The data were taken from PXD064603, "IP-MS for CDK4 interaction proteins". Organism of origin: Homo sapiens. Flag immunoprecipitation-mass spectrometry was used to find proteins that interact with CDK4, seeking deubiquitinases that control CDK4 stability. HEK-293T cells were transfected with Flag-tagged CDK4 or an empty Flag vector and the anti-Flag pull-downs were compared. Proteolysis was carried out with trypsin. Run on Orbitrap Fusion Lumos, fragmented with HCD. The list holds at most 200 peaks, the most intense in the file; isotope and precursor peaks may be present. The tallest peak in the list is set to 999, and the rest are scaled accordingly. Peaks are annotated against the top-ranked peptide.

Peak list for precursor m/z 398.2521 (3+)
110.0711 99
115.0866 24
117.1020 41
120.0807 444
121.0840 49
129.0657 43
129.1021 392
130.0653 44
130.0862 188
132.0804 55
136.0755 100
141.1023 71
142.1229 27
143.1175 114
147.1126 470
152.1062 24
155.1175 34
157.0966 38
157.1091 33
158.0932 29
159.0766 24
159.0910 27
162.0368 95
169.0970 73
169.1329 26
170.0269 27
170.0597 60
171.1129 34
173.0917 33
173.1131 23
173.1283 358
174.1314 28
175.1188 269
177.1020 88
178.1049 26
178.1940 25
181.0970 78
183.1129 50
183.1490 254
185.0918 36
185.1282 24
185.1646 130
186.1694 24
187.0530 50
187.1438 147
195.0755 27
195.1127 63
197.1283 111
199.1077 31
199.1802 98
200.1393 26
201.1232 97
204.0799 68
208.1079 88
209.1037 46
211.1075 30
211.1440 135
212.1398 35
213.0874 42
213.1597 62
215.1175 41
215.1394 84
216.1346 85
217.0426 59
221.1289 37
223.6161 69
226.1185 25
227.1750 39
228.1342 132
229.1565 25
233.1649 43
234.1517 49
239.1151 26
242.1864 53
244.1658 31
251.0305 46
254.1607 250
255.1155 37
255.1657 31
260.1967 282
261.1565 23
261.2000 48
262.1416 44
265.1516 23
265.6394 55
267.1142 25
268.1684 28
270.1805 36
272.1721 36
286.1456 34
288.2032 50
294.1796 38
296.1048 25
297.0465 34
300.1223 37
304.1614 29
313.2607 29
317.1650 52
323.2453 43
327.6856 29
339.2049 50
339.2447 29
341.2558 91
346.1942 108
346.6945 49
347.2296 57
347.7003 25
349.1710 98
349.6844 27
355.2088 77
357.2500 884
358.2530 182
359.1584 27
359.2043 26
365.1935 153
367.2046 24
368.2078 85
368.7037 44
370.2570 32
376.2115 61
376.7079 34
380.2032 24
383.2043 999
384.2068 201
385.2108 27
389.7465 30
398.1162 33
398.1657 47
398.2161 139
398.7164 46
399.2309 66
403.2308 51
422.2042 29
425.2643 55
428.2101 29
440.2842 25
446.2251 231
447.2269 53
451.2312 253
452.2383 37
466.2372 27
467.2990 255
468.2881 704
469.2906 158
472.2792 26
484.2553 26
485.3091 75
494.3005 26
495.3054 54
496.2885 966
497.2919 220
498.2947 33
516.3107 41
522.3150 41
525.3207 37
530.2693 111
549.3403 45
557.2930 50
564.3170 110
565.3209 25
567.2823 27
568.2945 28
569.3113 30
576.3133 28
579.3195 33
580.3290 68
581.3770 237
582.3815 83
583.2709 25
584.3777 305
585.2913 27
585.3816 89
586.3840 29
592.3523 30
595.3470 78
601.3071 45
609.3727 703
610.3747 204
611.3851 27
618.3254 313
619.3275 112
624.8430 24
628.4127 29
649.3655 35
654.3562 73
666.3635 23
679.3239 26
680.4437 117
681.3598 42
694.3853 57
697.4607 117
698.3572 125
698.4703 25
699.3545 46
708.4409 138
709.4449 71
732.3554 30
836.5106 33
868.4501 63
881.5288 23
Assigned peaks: b3 (383.2043); b4 (496.2885); y3 (357.2500); b5 (609.3727); y1 (147.1126); y1-H2O (129.1021); y5 (584.3777); y2 (260.1967); y4-H2O (467.2990); PL-CO internal (183.1490); b2 (254.1607); a5 (581.3770); b4 M+1 (497.2919); b5 M+1 (610.3747); b3 M+1 (384.2068); y1-NH3 (130.0862); y3 M+1 (358.2530); b3-H2O (365.1935); b6 (708.4409); PL internal (211.1440); VQ internal (228.1342); LV-CO internal (185.1646); y6 (697.4607); a6 (680.4437); IL-CO internal (199.1802); y5 M+1 (585.3816); a5 M+1 (582.3815); a3 (355.2088); y4 (485.3091); b6 M+1 (709.4449); LV internal (213.1597); y2-H2O (242.1864); QPL internal (339.2049); y2 M+1 (261.2000); IL internal (227.1750); b4 M+2 (498.2947); b2 M+1 (255.1657); y5 M+2 (586.3840); b3 M+2 (385.2108); VQ-CO internal (200.1393); QP internal (226.1185); y6 M+1 (698.4703); LV-CO internal M+1 (186.1694)
Assignment: RPEILVQPLK
Confidence in the match: 99%
Molecular formula: C55H97N15O14; Precursor mass error: +0.4 ppm; Cleavages seen: 8 of 9; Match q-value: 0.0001; Organism: Homo sapiens; Neutral mass: 1191.734 Da